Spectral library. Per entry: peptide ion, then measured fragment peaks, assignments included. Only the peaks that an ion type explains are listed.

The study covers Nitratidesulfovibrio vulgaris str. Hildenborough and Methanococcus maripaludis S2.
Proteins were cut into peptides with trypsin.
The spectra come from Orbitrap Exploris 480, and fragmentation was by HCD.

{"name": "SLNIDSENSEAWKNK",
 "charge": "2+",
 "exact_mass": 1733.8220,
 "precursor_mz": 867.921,
 "peaks": [[1534.718, 16, "y13"], [1517.681, 5, "y13-NH3"], [1420.676, 22, "y12"], [1307.589, 100, "y11"], [1289.578, 8, "y11-H2O"], [1192.560, 46, "y10"], [1175.542, 6, "y10-NH3"], [1174.559, 5, "y10-H2O"], [1105.529, 15, "y9"], [976.489, 22, "y8"], [959.455, 6, "y8-NH3"], [862.451, 14, "y7"], [859.409, 21, "prec-NH3(2+)"], [858.919, 16, "prec-H2O(2+)"], [824.403, 5, "y14(2+)"], [775.404, 7, "y6"], [767.862, 44, "y13(2+)"], [759.349, 13, "b7"], [710.840, 17, "y12(2+)"], [654.302, 13, "y11(2+)"], [646.372, 18, "y5"], [596.784, 4, "y10(2+)"], [575.334, 20, "y4"], [430.194, 4, "int(NIDS)"], [428.253, 13, "b4"], [400.254, 12, "a4"], [389.251, 25, "y3"], [343.162, 11, "int(NID)"], [315.167, 75, "b3"], [261.156, 29, "y2"], [244.129, 4, "y2-NH3"], [228.135, 19, "int(LN)"], [201.124, 34, "b2"], [200.140, 26, "int(LN-CO)"], [173.129, 49, "a2"], [147.113, 9, "y1"], [129.102, 19, "y1-H2O"]]}
Assignment confidence: 99%

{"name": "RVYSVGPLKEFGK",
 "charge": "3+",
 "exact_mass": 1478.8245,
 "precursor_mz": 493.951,
 "peaks": [[875.498, 39, "y8"], [872.499, 26, "b8"], [857.489, 6, "y8-H2O"], [844.505, 12, "a8"], [818.478, 30, "y7"], [721.425, 31, "y6"], [672.369, 7, "int(PLKEFG)"], [662.363, 100, "b6"], [634.372, 8, "a6"], [608.342, 44, "y5"], [605.342, 37, "b5"], [590.333, 8, "y5-H2O"], [577.344, 31, "a5"], [565.325, 19, "b10(2+)"], [556.316, 9, "b10-H2O(2+)"], [506.273, 95, "b4"], [487.943, 6, "prec-H2O(3+)"], [487.793, 17, "y9(2+)"], [480.246, 19, "y4"], [478.277, 7, "a4"], [468.282, 6, "int(PLKE)"], [462.237, 11, "y4-H2O"], [438.254, 62, "y8(2+)"], [419.243, 18, "b3"], [409.744, 51, "y7(2+)"], [401.228, 10, "b3-H2O"], [351.204, 21, "y3"], [339.242, 6, "int(PLK)"], [331.683, 6, "b6(2+)"], [263.139, 10, "int(VY)"], [235.144, 30, "int(VY-CO)"], [204.135, 11, "y2"], [155.082, 11, "int(GP)"], [147.113, 16, "y1"], [136.076, 36, "immonium Y"], [130.086, 12, "y1-NH3"], [129.103, 55, "y1-H2O"], [127.087, 7, "int(GP-CO)"], [120.081, 41, "b2-NH3(2+)"]]}
Assignment confidence: 99%

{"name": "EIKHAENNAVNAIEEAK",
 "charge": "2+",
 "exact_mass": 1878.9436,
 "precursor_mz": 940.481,
 "peaks": [[1662.810, 5, "b15"], [1509.732, 21, "y14"], [1404.743, 10, "b13"], [1387.719, 5, "b13-NH3"], [1372.676, 40, "y13"], [1301.636, 25, "y12"], [1291.649, 8, "b12"], [1220.604, 6, "b11"], [1172.600, 15, "y11"], [1106.562, 12, "b10"], [1058.551, 8, "y10"], [1007.501, 9, "b9"], [944.511, 7, "y9"], [931.480, 100, "prec-H2O(2+)"], [875.956, 10, "y16(2+)"], [873.466, 8, "y8"], [867.439, 10, "b16(2+)"], [831.910, 10, "b15(2+)"], [819.420, 34, "y15(2+)"], [810.900, 5, "y15-NH3(2+)"], [774.405, 20, "y7"], [767.384, 8, "b14(2+)"], [758.876, 5, "b14-NH3(2+)"], [755.370, 55, "y14(2+)"], [708.372, 11, "b6"], [660.359, 8, "y6"], [646.326, 15, "b12(2+)"], [637.321, 6, "b12-H2O(2+)"], [589.321, 11, "y5"], [579.328, 16, "b5"], [508.290, 7, "b4"], [490.279, 30, "b4-H2O"], [476.235, 28, "y4"], [458.221, 5, "y4-H2O"], [347.195, 15, "y3"], [329.185, 10, "y3-H2O"], [218.151, 17, "y2"], [147.113, 9, "y1"], [129.103, 45, "y1-H2O"], [110.072, 5, "immonium H"]]}
Assignment confidence: 99%

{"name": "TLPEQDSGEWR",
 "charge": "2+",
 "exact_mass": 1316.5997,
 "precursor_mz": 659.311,
 "peaks": [[1103.478, 47, "y9"], [1006.427, 17, "y8"], [877.385, 33, "y7"], [749.324, 17, "y6"], [634.297, 15, "y5"], [552.243, 100, "y9(2+)"], [543.238, 10, "y9-H2O(2+)"], [361.201, 10, "y2"], [187.145, 36, "a2"], [101.072, 10, "immonium Q"]]}
Assignment confidence: 99%